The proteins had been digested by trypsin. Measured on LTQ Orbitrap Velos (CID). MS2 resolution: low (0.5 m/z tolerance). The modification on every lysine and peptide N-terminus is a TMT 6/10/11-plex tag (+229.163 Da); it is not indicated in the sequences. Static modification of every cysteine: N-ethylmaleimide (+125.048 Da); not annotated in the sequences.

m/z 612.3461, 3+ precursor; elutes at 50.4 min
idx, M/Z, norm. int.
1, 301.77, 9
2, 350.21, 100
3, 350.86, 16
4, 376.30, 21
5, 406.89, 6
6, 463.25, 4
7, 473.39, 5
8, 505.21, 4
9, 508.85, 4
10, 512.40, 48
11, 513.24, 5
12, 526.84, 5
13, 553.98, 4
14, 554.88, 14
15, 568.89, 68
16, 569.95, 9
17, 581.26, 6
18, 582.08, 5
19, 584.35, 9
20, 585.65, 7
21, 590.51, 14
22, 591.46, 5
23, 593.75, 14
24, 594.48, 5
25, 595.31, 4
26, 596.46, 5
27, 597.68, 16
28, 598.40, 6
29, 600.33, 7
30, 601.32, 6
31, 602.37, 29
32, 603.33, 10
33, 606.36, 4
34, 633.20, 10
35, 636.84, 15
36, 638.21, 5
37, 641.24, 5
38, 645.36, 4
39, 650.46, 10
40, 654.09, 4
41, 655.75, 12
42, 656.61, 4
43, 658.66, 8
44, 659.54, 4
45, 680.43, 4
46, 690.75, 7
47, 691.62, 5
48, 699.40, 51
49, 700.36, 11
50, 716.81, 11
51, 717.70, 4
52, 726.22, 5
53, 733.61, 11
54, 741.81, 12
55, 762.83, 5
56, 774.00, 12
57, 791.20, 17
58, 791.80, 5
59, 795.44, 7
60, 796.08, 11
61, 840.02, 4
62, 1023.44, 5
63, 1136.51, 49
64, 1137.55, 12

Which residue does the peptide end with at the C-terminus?
K = lysine.

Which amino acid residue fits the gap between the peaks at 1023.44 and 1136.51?
With a residue mass of 113.08, leucine or isoleucine (L/I) matches the gap of 113.07.

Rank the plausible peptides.
HCVTLDLPPEK
Est. probability: 0.99

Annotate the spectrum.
{"301.77": "y3^2+", "350.21": "y4^2+", "376.30": "y1", "406.89": "y5^2+", "505.21": "y2", "512.40": "b6^2+", "568.89": "b7^2+", "584.35": "y3-H2O", "602.37": "y3", "603.33": "y3 isotope", "699.40": "y4", "700.36": "y4 isotope", "795.44": "b4", "1023.44": "b6", "1136.51": "b7", "1137.55": "b7 isotope"}

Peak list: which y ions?
y1, y2, y3, y4 and y5.